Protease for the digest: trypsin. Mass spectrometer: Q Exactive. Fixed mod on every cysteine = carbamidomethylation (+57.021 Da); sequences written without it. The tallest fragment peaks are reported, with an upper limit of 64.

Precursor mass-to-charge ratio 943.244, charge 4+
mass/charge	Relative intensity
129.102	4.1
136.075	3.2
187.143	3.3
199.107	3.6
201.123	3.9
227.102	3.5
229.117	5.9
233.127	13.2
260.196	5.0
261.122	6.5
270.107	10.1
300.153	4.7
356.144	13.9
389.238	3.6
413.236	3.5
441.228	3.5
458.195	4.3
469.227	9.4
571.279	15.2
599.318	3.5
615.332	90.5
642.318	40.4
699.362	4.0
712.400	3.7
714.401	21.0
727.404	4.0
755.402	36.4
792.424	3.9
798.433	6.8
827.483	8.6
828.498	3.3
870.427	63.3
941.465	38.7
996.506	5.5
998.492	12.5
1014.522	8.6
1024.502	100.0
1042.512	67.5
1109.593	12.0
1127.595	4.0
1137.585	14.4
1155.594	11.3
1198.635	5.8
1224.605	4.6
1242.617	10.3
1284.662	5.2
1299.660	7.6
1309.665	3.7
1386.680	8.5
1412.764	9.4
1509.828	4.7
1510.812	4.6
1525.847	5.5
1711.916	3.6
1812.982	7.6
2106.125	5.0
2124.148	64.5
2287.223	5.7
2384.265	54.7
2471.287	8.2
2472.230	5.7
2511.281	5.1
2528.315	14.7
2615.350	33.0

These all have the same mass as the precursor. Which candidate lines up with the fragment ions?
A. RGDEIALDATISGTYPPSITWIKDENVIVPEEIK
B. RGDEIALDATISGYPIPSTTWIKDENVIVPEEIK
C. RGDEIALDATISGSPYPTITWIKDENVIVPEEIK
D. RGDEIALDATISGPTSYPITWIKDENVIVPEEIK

RGDEIALDATISGSPYPTITWIKDENVIVPEEIK, listed as C. Count the b and y ions that match: 23 for A, 23 for B, 27 for C and 23 for D.

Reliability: 99%
Identified fragments: 260.196 y2, 389.238 y3, 615.332 y5, 714.401 y6, 827.483 y7, 1284.662 y11, 1412.764 y12, 1525.847 y13, 1711.916 y14, 1812.982 y15, 2124.148 y18, 2287.223 y19, 2384.265 y20, 2471.287 y21, 2528.315 y22, 2615.350 y23, 458.195 b4, 571.279 b5, 642.318 b6, 755.402 b7, 870.427 b8, 941.465 b9, 1042.512 b10, 1155.594 b11, 1242.617 b12, 1299.660 b13, 1386.680 b14, 129.102 y1-18, 2106.125 y18-18, 2511.281 y22-17, 1024.502 b10-18, 1137.585 b11-18, 1224.605 b12-18, 727.404 a7, 1014.522 a10, 1127.595 a11, 199.107 internal PT, 201.123 internal IS, 227.102 internal PE, 229.117 internal LD, 233.127 internal PY-28, 261.122 internal PY, 300.153 internal ALD, 356.144 internal PEE, 413.236 internal IALD, 469.227 internal PEEI, 599.318 internal PTITW, 712.400 internal PTITWI, 136.075 immonium Y